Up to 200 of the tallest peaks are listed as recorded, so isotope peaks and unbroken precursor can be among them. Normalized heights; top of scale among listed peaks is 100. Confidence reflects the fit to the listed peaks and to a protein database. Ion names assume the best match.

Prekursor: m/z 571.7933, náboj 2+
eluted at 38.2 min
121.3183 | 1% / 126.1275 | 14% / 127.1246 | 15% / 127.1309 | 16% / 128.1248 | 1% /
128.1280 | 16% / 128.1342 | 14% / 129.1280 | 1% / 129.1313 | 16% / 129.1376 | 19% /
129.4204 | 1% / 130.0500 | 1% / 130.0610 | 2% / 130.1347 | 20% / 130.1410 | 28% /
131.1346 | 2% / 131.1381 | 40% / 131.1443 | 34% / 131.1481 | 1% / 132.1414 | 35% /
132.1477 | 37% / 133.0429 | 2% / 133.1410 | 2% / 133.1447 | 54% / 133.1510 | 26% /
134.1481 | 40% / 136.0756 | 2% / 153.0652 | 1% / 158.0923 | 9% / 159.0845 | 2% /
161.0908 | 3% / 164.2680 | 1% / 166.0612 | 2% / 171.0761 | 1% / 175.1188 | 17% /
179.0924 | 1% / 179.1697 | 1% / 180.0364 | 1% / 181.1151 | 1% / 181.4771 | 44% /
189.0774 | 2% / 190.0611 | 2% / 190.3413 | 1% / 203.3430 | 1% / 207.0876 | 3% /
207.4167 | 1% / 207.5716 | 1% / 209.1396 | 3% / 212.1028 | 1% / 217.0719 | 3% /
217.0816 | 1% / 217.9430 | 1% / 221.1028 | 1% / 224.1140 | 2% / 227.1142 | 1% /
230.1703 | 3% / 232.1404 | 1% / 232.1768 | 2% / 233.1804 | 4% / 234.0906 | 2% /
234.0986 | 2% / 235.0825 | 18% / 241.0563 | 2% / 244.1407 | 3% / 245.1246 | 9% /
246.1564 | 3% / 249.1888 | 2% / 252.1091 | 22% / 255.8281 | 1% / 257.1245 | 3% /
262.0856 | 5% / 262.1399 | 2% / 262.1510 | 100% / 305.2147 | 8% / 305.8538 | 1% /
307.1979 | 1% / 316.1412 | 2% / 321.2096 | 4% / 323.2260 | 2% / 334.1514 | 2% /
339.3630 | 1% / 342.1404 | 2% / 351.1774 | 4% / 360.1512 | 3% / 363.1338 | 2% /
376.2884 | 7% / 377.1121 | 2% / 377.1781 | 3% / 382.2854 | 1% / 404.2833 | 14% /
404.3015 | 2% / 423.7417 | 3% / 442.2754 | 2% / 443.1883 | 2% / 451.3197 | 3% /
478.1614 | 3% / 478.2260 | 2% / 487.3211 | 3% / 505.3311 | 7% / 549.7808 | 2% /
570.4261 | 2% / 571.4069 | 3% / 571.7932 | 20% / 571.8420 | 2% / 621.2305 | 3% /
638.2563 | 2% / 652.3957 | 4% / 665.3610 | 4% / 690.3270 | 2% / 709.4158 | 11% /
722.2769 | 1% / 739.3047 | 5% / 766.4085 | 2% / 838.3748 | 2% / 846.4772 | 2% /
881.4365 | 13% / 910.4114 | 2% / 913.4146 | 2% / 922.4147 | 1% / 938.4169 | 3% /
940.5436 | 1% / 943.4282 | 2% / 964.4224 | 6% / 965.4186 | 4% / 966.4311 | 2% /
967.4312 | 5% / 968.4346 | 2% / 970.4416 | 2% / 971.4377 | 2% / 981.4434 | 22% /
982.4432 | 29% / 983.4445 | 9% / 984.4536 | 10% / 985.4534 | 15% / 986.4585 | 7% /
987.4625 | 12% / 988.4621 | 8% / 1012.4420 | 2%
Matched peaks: 126.13 is reporter, 127.12 is reporter, 127.13 is reporter, 128.12 is reporter, 128.13 is reporter, 128.13 is reporter, 129.13 is reporter, 129.13 is reporter, 129.14 is reporter, 130.13 is reporter, 130.14 is reporter, 131.13 is reporter, 131.14 is reporter, 131.14 is reporter, 131.15 is reporter, 132.14 is reporter, 132.15 is reporter, 133.04 is imm. C(cam), 133.14 is reporter, 133.14 is reporter, 133.15 is reporter, 134.15 is reporter, 158.09 is y1-NH3+, 175.12 is y1+, 244.14 is y2-H2O+, 245.12 is y2-NH3+, 262.15 is y2+, 305.21 is cleaved tag, 360.15 is y3-NH3+, 363.13 is int TC[Carbamidomethyl]T, 376.29 is a1+, 377.11 is int C[Carbamidomethyl]TD, 377.18 is y3+, 404.28 is b1+, 478.16 is int TC[Carbamidomethyl]TD, 478.23 is y4+, 487.32 is b2-H2O+, 505.33 is b2+, 571.79 is parent++, 621.23 is y5-NH3+, 638.26 is y5+, 665.36 is b3+, 722.28 is y6-NH3+, 739.30 is y6+, 766.41 is b4+, 881.44 is b5+
Best candidate: [TMTpro]-VTC[Carbamidomethyl]TDSR (0.99)
PTMs: a TMTpro tag on the N-terminus and carbamidomethylation on C3
Chemical formula: C39[13C]7H80N12[15N]2O17S
Theoretical neutral mass: 1141.5722 Da
Explained intensity: 64%
Bond coverage: 6 of 6
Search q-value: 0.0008
Protein match: Leucine-rich repeat flightless-interacting protein 1 (Lrrfip1, Q3UZ39)
Location: 395-401
Observed mass: 1141.572 Da

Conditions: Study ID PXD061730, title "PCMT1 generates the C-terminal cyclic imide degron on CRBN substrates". Organisms in this study: Homo sapiens and Mus musculus. Experimental condition: run type: fraction series; material: hippocampus; tmt channels: wild type and Crbn knockout mice (4 each); fraction: 14. The sample was digested using trypsin. Note that the data were acquired on Orbitrap Eclipse with HCD fragmentation.